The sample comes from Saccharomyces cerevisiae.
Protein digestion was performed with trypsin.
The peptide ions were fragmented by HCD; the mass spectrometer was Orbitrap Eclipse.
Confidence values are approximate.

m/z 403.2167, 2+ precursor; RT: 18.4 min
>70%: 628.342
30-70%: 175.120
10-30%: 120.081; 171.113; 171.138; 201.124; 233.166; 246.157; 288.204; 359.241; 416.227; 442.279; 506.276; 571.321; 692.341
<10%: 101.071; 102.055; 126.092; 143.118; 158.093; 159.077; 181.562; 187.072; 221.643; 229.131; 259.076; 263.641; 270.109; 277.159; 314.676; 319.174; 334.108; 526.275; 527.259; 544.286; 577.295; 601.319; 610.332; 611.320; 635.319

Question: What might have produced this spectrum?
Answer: LGEM[Oxidation]IAR (confidence 0.99)

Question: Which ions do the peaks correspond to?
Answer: [(102.055, "imm. E"), (143.118, "a2"), (158.093, "y1-NH3"), (171.113, "b2"), (175.120, "y1"), (229.131, "y2-NH3"), (246.157, "y2"), (334.108, "int. GEM[Oxidation]"), (359.241, "y3"), (442.279, "y4-CH4SO"), (506.276, "y4"), (571.321, "y5-CH4SO"), (628.342, "y6-CH4SO"), (635.319, "y5"), (692.341, "y6")]

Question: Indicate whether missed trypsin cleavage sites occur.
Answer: No, none.